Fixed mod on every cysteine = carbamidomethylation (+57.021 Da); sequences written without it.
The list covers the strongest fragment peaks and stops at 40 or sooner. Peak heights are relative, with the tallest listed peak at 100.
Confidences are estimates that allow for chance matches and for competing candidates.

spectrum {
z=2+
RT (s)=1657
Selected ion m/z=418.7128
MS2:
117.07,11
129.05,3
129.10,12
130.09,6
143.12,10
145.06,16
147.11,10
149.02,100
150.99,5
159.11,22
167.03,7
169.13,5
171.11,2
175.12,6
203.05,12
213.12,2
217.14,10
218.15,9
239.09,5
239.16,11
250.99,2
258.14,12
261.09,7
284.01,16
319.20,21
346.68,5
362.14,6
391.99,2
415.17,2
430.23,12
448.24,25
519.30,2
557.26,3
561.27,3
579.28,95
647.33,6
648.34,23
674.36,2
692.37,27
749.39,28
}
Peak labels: y1 +K = 147.11, y2 +A = 218.15, y3 +T = 319.20, y4 +E = 448.24, y5 +M = 579.28, y6 +L = 692.37, y6++ = 346.68, y7 +G = 749.39, b2 +SG = 145.06, b3 +L = 258.14, y1-H2O = 129.10, y1-NH3 = 130.09, y4-H2O = 430.23, y5-H2O = 561.27, y6-H2O = 674.36, a2 = 117.07, internal GL-CO = 143.12, internal GL = 171.11, internal ME = 261.09, internal MET = 362.14
Top candidate: SGLMETAK
Estimated confidence: almost certain
Modifications: none | Chemical formula: C34H61N9O13S | Explained intensity: 56% | Cleavages seen: 7 of 7 | Protein match: Tubulinyl-Tyr carboxypeptidase 2 (VASH2, Q86V25) | Protein's organism: Homo sapiens | Stretches of unproven order: none

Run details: The sample comes from Homo sapiens. Fragmentation mode: HCD.